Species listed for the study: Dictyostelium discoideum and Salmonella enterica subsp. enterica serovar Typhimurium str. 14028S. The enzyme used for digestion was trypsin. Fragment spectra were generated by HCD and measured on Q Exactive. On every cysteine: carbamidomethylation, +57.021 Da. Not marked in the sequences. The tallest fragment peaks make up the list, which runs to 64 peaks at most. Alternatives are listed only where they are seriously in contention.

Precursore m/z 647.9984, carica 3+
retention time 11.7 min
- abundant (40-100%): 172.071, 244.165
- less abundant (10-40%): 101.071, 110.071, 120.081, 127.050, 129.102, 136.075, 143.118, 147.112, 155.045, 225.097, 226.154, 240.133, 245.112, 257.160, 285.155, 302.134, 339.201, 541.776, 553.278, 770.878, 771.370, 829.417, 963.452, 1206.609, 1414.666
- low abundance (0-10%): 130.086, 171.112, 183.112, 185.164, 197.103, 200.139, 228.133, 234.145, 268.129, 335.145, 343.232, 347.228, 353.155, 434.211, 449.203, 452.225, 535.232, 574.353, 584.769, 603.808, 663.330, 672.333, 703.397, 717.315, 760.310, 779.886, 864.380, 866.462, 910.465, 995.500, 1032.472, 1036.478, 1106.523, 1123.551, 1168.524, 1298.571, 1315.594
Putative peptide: GNIVQSHPAQEYQFVPK (secure, 99%)
Calculated monoisotopic mass: 1940.9745 Da
Error: -0.6 ppm
Bond coverage: 9 of 16
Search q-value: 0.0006
Organism: Dictyostelium discoideum
Precursor neutral mass: 1940.973 Da
Order not fixed by the main ion series: G1-N2, Q5-S6, P8-Q10, E11-F14
What each peak is: 147.112 = y(1)+ | 244.165 = y(2)+ | 343.232 = y(3)+ | 910.465 = y(7)+ | 1206.609 = y(10)+ | 603.808 = y(10)++ | 672.333 = y(11)++ | 779.886 = y(13)++ | 829.417 = y(14)++ | 553.278 = y(14)+++ | 172.071 = b(2)+ | 285.155 = b(3)+ | 129.102 = y(1)-H2O+ | 130.086 = y(1)-NH3+ | 226.154 = y(2)-H2O+ | 663.330 = y(11)-H2O++ | 770.878 = y(13)-H2O++ | 771.370 = y(13)-NH3++ | 155.045 = b(2)-NH3+ | 268.129 = b(3)-NH3+ | 257.160 = a(3)+ | 197.103 = internal-SH-CO | 200.139 = internal-NI-CO | 225.097 = internal-SH | 228.133 = internal-NI | 335.145 = internal-QSH-H2O | 353.155 = internal-QSH | 434.211 = internal-HPAQ | 452.225 = internal-VQSH | 717.315 = internal-PAQEYQ | 101.071 = imm Q | 110.071 = imm H | 120.081 = imm F | 136.075 = imm Y